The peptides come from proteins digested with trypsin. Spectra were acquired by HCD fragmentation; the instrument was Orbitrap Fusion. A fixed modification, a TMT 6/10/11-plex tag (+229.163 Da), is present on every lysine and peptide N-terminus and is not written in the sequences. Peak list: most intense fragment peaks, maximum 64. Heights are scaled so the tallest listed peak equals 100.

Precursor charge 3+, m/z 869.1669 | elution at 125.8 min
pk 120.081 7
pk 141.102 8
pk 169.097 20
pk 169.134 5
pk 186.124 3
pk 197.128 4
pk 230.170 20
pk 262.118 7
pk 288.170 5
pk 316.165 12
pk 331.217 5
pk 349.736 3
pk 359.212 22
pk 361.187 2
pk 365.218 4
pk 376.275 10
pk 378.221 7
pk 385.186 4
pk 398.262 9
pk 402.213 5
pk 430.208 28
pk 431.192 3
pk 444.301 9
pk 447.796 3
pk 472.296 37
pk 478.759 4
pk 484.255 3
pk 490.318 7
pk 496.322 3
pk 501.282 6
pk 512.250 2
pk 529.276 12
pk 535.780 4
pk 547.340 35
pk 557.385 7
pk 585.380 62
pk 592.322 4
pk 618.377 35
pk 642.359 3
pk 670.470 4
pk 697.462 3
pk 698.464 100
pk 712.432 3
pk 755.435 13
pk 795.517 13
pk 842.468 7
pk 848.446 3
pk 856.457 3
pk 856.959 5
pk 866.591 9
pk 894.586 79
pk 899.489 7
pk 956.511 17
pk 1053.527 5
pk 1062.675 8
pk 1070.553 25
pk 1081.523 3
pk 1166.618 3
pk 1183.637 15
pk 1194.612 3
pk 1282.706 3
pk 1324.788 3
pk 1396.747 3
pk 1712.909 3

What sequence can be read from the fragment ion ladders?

The neutral mass of the precursor (m/z 869.1669, 3+) is 2604.479 Da.

y ladder as read from the C-terminus, with water plus a proton (19.018) as the base:
y1 376.275: +357.257 = K(+229.16)
y2 490.318: +114.043 = N
y3 547.340: +57.022 = G
y4 618.377: +71.037 = A
y5 755.435: +137.058 = H
y6 842.468: +87.033 = S
y7 899.489: +57.021 = G
y8 956.511: +57.022 = G
y9 1070.553: +114.042 = N
y10 1183.637: +113.084 = L/I
y11 1282.706: +99.069 = V
y12 1396.747: +114.041 = N
Final y -> MH+: 1208.74 = a gap, not read here

b-ion series, N-terminus onward, starting at 1.007 (a proton):
b1 359.212: +358.205 = E with the terminal +229.16
b2 472.296: +113.084 = L/I
b3 585.380: +113.084 = L/I
b4 698.464: +113.084 = L/I
b5 795.517: +97.053 = P
b6 894.586: +99.069 = V
b8 1062.675: +168.089 = maybe A + P; order not shown

b 1062.675 plus y 1396.747 differs from the neutral mass plus two protons by 147.07 = F

So far the sequence reads ELLLPV(168.089 Da)FNVLNGGSHAGNK, with masses in place of the unread parts. L is written for L/I.

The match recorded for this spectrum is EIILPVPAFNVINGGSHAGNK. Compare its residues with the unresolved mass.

The gap of 168.089 is PA, calculated 168.090.
Its calculated mass is 2604.479 Da, and the precursor gives 2604.479.

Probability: 99%
Ions assigned: 120.081 is imm F, 141.102 is internal PA-CO, 169.097 is internal PA, 169.134 is internal PV-CO, 197.128 is internal PV, 230.170 is intact tag, 262.118 is internal FN, 316.165 is internal PAF, 331.217 is a1, 359.212 is b1, 361.187 is internal FNV, 365.218 is internal PVPA, 376.275 is y1, 378.221 is y5^2, 430.208 is internal PAFN, 444.301 is a2, 472.296 is b2, 478.759 is y8^2, 490.318 is y2, 529.276 is internal PAFNV, 535.780 is y9^2, 547.340 is y3, 557.385 is a3, 585.380 is b3, 592.322 is y10^2, 618.377 is y4, 642.359 is internal PAFNVI, 670.470 is a4, 698.464 is b4, 755.435 is y5, 795.517 is b5, 842.468 is y6, 856.457 is y15^2, 856.959 is y15^2 13C, 866.591 is a6, 894.586 is b6, 899.489 is y7, 956.511 is y8, 1053.527 is y9-NH3, 1062.675 is b8, 1070.553 is y9, 1166.618 is y10-NH3, 1183.637 is y10, 1282.706 is y11, 1396.747 is y12